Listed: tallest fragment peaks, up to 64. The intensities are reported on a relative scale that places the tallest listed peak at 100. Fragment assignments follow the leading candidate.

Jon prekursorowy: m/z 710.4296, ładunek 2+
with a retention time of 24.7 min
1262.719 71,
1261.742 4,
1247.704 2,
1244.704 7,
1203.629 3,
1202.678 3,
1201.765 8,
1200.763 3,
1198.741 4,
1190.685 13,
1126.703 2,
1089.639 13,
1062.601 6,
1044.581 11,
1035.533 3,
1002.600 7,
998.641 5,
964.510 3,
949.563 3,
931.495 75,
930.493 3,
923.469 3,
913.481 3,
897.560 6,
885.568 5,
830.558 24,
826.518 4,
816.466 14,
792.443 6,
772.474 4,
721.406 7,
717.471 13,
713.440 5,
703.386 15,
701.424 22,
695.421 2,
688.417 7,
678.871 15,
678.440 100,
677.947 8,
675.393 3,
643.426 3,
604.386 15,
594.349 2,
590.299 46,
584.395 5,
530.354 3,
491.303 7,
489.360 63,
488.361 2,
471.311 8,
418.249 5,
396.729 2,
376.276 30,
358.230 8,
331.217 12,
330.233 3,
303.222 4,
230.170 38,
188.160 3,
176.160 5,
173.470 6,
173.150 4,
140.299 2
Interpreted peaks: 376.276 y1+ +K(tmt); 489.360 y2+ +I; 604.386 y3+ +D; 717.471 y4+ +L; 830.558 y5+ +I; 1002.600 y7+ +GD; 1089.639 y8+ +S; 331.217 b1+ +(tmt)-T; 418.249 b2+ +S; 590.299 b4+ +GD; 703.386 b5+ +I; 816.466 b6+ +L; 931.495 b7+ +D; 1044.581 b8+ +I; 913.481 b7-H2O+; 303.222 a1+; 675.393 a5+; 701.424 parent-H2O++; 230.170 intact tag
Call: (tmt)-TSGDILDIK(tmt)
Estimated confidence: 0.99
Modified residues: a TMT 6/10/11-plex tag on the N-terminus and a TMT 6/10/11-plex tag on K9
Elemental formula: C57[13C]8H112N12[15N]2O20
Monoisotopic mass: 1418.8386 Da
Share of listed intensity explained: 52%
Bond coverage: 7 of 8
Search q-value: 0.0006

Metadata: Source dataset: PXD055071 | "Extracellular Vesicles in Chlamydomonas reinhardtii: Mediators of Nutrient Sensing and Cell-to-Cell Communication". The sample under study is from Chlamydomonas reinhardtii. Conditions of this sample: material: extracellular vesicles from culture medium. Digestion: trypsin. These are HCD spectra acquired on Orbitrap Fusion.